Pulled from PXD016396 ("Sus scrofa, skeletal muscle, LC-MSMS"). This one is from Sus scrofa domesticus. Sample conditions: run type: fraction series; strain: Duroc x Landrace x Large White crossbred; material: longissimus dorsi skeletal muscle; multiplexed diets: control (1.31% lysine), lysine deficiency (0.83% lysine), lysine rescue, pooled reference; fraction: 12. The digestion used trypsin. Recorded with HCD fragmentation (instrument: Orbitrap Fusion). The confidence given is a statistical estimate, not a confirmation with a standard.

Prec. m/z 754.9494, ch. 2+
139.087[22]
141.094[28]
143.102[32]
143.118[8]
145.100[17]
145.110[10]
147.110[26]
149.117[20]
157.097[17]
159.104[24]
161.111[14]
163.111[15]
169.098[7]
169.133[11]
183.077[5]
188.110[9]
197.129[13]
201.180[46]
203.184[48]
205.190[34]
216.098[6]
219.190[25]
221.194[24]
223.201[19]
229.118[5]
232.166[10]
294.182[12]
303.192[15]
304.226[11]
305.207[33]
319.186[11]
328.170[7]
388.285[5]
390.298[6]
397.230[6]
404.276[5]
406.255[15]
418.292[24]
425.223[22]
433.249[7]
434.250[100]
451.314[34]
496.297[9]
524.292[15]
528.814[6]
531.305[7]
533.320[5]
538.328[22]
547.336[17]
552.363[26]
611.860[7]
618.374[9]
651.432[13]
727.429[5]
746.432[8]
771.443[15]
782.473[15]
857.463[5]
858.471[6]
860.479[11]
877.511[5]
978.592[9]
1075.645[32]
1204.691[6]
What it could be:
1) [iTRAQ8plex]-EPPVMVTK[iTRAQ8plex] (firm)
Mods: an iTRAQ 8-plex tag on the N-terminus and an iTRAQ 8-plex tag on K8
Backbone bonds with an ion: 6 of 7
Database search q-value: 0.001
Assigned peaks: {"451.314": "y1", "552.363": "y2", "651.432": "y3", "782.473": "y4", "978.592": "y6", "1075.645": "y7", "538.328": "y7++", "434.250": "b1", "531.305": "b2", "727.429": "b4", "858.471": "b5", "406.255": "a1", "746.432": "precursor-NH3++", "294.182": "int(PPV)", "328.170": "int(PVM)", "425.223": "int(PPVM)", "524.292": "int(PPVMV)"}